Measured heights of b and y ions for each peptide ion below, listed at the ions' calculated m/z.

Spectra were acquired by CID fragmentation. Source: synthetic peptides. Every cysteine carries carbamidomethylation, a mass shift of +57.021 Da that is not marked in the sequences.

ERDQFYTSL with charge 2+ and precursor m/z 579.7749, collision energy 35
• 219.134/553 y2
• 265.122/25 b4^2
• 286.151/38 b2
• 320.182/498 y3
• 401.178/30 b3
• 420.188/37 b6^2
• 470.712/145 b7^2
• 483.245/485 y4
• 514.228/992 b8^2
• 529.237/218 b4
• 630.313/126 y5
• 676.305/377 b5
• 758.372/14 y6
• 839.368/951 b6
• 873.399/60 y7
• 940.416/999 b7
• 1027.448/204 b8
• 1029.500/10 y8

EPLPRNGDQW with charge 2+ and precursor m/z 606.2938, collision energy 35
• 205.097/207 y1
• 227.103/9 b2
• 297.174/5 b5^2
• 333.156/99 y2
• 340.187/19 b3
• 354.195/1 b6^2
• 382.706/3 b7^2
• 388.178/4 y6^2
• 436.704/999 y7^2
• 448.183/23 y3
• 493.246/95 y8^2
• 504.249/44 b9^2
• 505.204/36 y4
• 541.773/35 y9^2
• 593.341/8 b5
• 619.247/41 y5
• 707.383/8 b6
• 764.405/8 b7
• 775.348/40 y6
• 872.401/349 y7
• 879.432/49 b8
• 985.485/14 y8
• 1007.490/22 b9
• 1082.538/12 y9

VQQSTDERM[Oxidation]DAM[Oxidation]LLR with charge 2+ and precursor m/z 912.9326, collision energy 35
• 288.203/1 y2
• 356.193/1 b3
• 401.287/1 y3
• 441.215/1 y7^2
• 443.225/1 b4
• 544.273/1 b5
• 546.243/1 b9^2
• 548.323/3 y4
• 583.786/15 y9^2
• 619.360/31 y5
• 639.275/1 b11^2
• 641.300/4 y10^2
• 659.299/11 b6
• 691.824/1 y11^2
• 734.387/2 y6
• 735.340/4 y12^2
• 769.335/3 b13^2
• 788.342/4 b7
• 799.369/5 y13^2
• 825.877/5 b14^2
• 863.398/7 y14^2
• 881.422/999 y7
• 944.443/4 b8
• 1037.523/4 y8
• 1091.479/2 b9
• 1166.566/10 y9
• 1206.505/41 b10
• 1277.543/2 b11
• 1281.593/1 y10
• 1424.578/1 b12
• 1469.672/1 y12
• 1537.662/1 b13
• 1650.746/4 b14

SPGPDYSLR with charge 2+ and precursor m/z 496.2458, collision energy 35
• 175.119/25 y1
• 185.092/108 b2
• 242.114/82 b3
• 269.653/1 y4^2
• 288.203/31 y2
• 327.166/6 y5^2
• 339.166/5 b4
• 375.235/144 y3
• 375.693/293 y6^2
• 404.203/999 y7^2
• 452.730/832 y8^2
• 454.193/83 b5
• 538.298/287 y4
• 617.257/20 b6
• 653.325/251 y5
• 704.289/3 b7
• 750.378/305 y6
• 807.400/570 y7
• 817.373/11 b8
• 904.452/34 y8

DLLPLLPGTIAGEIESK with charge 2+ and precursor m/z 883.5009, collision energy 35
• 342.202/25 b3
• 363.187/5 y3
• 423.732/1 y8^2
• 439.255/60 b4
• 474.256/1 y9^2
• 476.271/15 y4
• 502.767/1 y10^2
• 551.293/14 y11^2
• 552.339/68 b5
• 605.314/4 y5
• 607.835/26 y12^2
• 662.336/27 y6
• 665.423/338 b6
• 712.903/999 y14^2
• 733.373/35 y7
• 762.476/6 b7
• 769.445/118 y15^2
• 819.497/4 b8
• 825.987/1 y16^2
• 846.457/16 y8
• 920.545/8 b9
• 947.504/10 y9
• 1004.526/15 y10
• 1033.629/14 b10
• 1101.579/911 y11
• 1104.666/16 b11
• 1161.688/2 b12
• 1214.663/70 y12
• 1290.730/12 b13
• 1327.747/9 y13
• 1403.814/10 b14
• 1424.800/138 y14
• 1532.857/7 b15
• 1537.884/1 y15
• 1619.889/2 b16

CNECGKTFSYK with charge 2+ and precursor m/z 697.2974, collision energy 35
• 275.081/292 b2
• 310.176/269 y2
• 323.166/128 y5^2
• 375.139/92 b6^2
• 387.213/130 y6^2
• 397.208/404 y3
• 404.123/432 b3
• 415.724/11 y7^2
• 495.739/104 y8^2
• 499.197/21 b8^2
• 544.277/391 y4
• 560.261/140 y9^2
• 564.154/157 b4
• 617.282/271 y10^2
• 621.176/85 b5
• 624.245/99 b10^2
• 645.324/947 y5
• 749.271/134 b6
• 773.419/130 y6
• 830.441/610 y7
• 850.318/110 b7
• 990.471/999 y8
• 997.387/308 b8
• 1084.419/251 b9
• 1119.514/594 y9
• 1233.557/28 y10
• 1247.482/388 b10

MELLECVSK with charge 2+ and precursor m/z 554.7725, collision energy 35
• 234.145/61 y2
• 261.090/483 b2
• 311.647/2 y5^2
• 333.213/19 y3
• 368.189/5 y6^2
• 374.174/319 b3
• 424.731/47 y7^2
• 487.258/121 b4
• 489.252/15 y8^2
• 493.244/168 y4
• 616.301/55 b5
• 622.286/492 y5
• 735.371/507 y6
• 776.332/13 b6
• 848.455/999 y7
• 875.400/55 b7
• 962.432/39 b8
• 977.497/127 y8

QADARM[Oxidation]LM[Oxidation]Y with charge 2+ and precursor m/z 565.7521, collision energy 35
• 182.081/216 y1
• 200.103/50 b2
• 271.638/3 b5^2
• 315.130/29 b3
• 329.117/444 y2
• 345.155/7 b6^2
• 373.172/1 y5^2
• 386.167/19 b4
• 401.697/32 b7^2
• 408.691/26 y6^2
• 442.201/55 y3
• 475.215/999 b8^2
• 501.723/33 y8^2
• 589.236/53 y4
• 689.304/39 b6
• 745.337/121 y5
• 802.388/177 b7
• 816.374/99 y6
• 931.401/205 y7
• 949.423/31 b8
• 1002.438/26 y8

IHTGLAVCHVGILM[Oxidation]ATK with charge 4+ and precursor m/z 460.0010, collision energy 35
• 147.113/8 y1
• 160.102/1 y3^2
• 205.113/1 b4^2
• 233.620/32 y4^2
• 251.150/16 b2
• 261.655/30 b5^2
• 290.162/89 y5^2
• 297.174/172 b6^2
• 319.198/115 y3
• 329.188/7 y9^3
• 330.504/3 b9^3
• 346.704/201 y6^2
• 346.708/201 b7^2
• 352.198/7 b3
• 363.527/8 b10^3
• 375.215/8 y7^2
• 382.532/37 y10^3
• 382.534/37 b11^3
• 409.219/30 b4
• 415.555/481 y11^3
• 420.229/17 b12^3
• 424.749/14 y8^2
• 439.234/548 y12^3
• 466.233/115 y4
• 493.279/15 y9^2
• 495.253/20 b9^2
• 522.303/217 b5
• 529.618/29 y15^3
• 530.615/23 b15^3
• 544.787/7 b10^2
• 564.297/81 b16^3
• 573.294/999 y10^2
• 573.298/999 b11^2
• 575.304/93 y16^3
• 579.317/92 y5
• 593.341/257 b6
• 622.828/713 y11^2
• 629.840/511 b12^2
• 658.347/271 y12^2
• 686.382/109 b13^2
• 692.401/15 y6
• 692.409/15 b7
• 714.889/2 y13^2
• 743.399/1 y14^2
• 749.423/15 y7
• 759.900/13 b14^2
• 848.491/3 y8
• 852.440/1 b8
• 862.453/1 y16^2
• 985.550/1 y9
• 989.499/1 b9

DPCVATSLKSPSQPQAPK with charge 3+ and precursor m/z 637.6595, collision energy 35
• 213.087/19 b2
• 222.134/2 y4^2
• 244.166/34 y2
• 270.661/5 y5^2
• 315.203/12 y3
• 373.118/101 b3
• 378.206/12 y7^2
• 426.732/85 y8^2
• 443.261/38 y4
• 470.248/86 y9^2
• 472.186/110 b4
• 486.745/35 b9^2
• 530.261/58 b10^2
• 534.296/85 y10^2
• 540.314/102 y5
• 543.223/97 b5
• 578.787/50 b11^2
• 590.838/72 y11^2
• 622.303/157 b12^2
• 644.271/25 b6
• 668.373/26 y6
• 684.878/241 y13^2
• 686.332/67 b13^2
• 720.396/999 y14^2
• 731.303/37 b7
• 755.405/96 y7
• 769.930/292 y15^2
• 834.406/206 b16^2
• 844.387/68 b8
• 849.946/122 y16^2
• 852.457/109 y8
• 882.933/107 b17^2
• 898.472/38 y17^2
• 939.489/76 y9
• 972.482/24 b9
• 1059.514/35 b10
• 1067.584/10 y10
• 1180.668/6 y11
• 1243.599/4 b12
• 1371.657/8 b13

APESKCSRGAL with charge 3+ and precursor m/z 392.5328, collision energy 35
• 132.102/28 y1
• 169.097/129 b2
• 252.150/1 y5^2
• 257.137/5 b5^2
• 260.160/3 y3
• 298.140/29 b3
• 332.166/71 y6^2
• 337.152/20 b6^2
• 380.668/39 b7^2
• 385.172/7 b4
• 396.213/4 y7^2
• 416.262/6 y4
• 439.729/254 y8^2
• 458.719/10 b8^2
• 487.230/49 b9^2
• 503.294/37 y5
• 504.251/999 y9^2
• 513.267/32 b5
• 522.748/133 b10^2
• 552.777/884 y10^2
• 663.324/27 y6
• 791.419/1 y7
• 878.451/7 y8
• 1007.494/1 y9

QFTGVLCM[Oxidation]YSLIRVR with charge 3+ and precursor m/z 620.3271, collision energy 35
• 175.119/2 y1
• 215.648/2 y3^2
• 272.190/2 y4^2
• 274.187/4 y2
• 276.134/25 b2
• 328.732/10 y5^2
• 372.248/18 y6^2
• 377.182/7 b3
• 430.288/6 y3
• 434.203/3 b4
• 453.780/7 y7^2
• 527.297/50 y8^2
• 533.272/13 b5
• 543.373/9 y4
• 607.313/291 y9^2
• 646.356/7 b6
• 656.457/5 y5
• 663.855/999 y10^2
• 713.389/94 y11^2
• 741.900/309 y12^2
• 743.489/28 y6
• 792.423/519 y13^2
• 793.397/177 b13^2
• 806.387/4 b7
• 842.931/7 b14^2
• 865.958/17 y14^2
• 906.552/7 y7
• 953.422/1 b8
• 1053.587/3 y8
• 1116.485/1 b9
• 1203.517/1 b10
• 1429.685/1 b12